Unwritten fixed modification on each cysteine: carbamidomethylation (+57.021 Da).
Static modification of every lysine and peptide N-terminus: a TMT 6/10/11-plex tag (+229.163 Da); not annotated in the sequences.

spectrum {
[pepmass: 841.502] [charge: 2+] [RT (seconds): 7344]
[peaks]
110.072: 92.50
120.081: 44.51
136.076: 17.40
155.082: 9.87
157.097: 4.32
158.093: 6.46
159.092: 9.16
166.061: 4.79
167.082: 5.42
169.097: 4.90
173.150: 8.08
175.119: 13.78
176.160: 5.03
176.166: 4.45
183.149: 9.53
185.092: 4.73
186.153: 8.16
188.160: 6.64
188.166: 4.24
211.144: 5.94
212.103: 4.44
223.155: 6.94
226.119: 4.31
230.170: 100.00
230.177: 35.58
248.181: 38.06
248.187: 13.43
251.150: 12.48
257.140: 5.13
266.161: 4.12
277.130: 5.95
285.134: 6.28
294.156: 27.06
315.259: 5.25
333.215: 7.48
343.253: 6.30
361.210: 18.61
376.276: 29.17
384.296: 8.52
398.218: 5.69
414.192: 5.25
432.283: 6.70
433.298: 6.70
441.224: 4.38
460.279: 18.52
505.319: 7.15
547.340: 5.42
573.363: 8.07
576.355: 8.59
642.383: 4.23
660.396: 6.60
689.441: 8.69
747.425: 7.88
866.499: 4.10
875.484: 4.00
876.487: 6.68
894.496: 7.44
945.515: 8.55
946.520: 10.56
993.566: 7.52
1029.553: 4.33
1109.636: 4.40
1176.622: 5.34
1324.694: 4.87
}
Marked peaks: y1+ at 376.276, y2+ at 505.319, y3+ at 576.355, y4+ at 689.441, y8+ at 1109.636, b1+ at 361.210, b2+ at 460.279, b3+ at 573.363, b4+ at 660.396, b5+ at 747.425, b6+ at 894.496, b7+ at 993.566, b4-H2O+ at 642.383, b6-H2O+ at 876.487, a1+ at 333.215, a2+ at 432.283, a6+ at 866.499, immonium F at 120.081, intact tag at 230.170
Sequence: MVLSSFVLAEK, probability 0.99
Mods: only the fixed ones; Bonds covered: 10 of 10; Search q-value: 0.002; From protein: Fatty acid synthase (FASN, P49327); Location: 2104-2114; Species: Homo sapiens; Observed mass: 1680.989 Da; Residues the ladder does not order: none

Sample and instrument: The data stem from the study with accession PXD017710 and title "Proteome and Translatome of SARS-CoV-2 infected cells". Sampled organism(s): Homo sapiens. Conditions of this sample: run type: fraction series; material: cells; fraction: 8. Digestion enzyme: trypsin. For these measurements the instrument was Q Exactive HF and fragmentation was done by HCD.